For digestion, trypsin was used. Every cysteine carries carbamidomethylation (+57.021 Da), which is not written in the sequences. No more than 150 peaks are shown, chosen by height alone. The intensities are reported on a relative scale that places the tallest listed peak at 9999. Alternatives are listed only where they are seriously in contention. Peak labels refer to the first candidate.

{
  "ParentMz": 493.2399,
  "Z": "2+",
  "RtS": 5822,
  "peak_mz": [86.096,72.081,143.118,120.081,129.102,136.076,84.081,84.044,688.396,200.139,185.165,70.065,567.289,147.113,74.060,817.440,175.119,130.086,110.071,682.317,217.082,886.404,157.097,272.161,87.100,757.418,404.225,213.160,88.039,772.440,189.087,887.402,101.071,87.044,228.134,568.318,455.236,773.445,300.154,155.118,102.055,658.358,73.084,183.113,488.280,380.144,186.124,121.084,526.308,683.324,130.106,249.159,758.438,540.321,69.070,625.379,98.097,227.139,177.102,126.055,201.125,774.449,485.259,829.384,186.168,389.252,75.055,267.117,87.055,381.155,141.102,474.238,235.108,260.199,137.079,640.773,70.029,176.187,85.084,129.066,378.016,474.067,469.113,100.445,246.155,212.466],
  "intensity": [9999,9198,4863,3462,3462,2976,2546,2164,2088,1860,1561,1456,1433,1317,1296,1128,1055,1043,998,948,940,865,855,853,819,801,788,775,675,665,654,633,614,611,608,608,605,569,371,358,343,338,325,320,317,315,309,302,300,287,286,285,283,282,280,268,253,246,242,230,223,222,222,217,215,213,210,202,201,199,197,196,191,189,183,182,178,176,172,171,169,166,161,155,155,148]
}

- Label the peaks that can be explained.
  imm. V = 72.081 | imm. V iso1 = 73.084 | imm. D = 88.039 | imm. F = 120.081 | imm. F iso1 = 121.084 | a2 = 129.102 | a2 iso1 = 130.106 | imm. Y = 136.076 | imm. Y iso1 = 137.079 | b2 = 157.097 | y1 = 175.119 | y2 = 246.155 | y4 = 404.225 | y5 = 567.289 | y6 = 682.317 | y6 iso1 = 683.324 | y7 = 829.384 | y8 = 886.404 | y8 iso1 = 887.402

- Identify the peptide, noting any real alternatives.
  * VGFDYASAR: 0.99

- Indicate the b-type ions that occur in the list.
  b2.

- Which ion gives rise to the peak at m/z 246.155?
  Ion: y2. m/z: 246.155. Corresponds to the last 2 residues (AR), charge 1+.

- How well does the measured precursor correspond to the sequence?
  The error is -1.3 ppm, given a calculated m/z of 493.2405.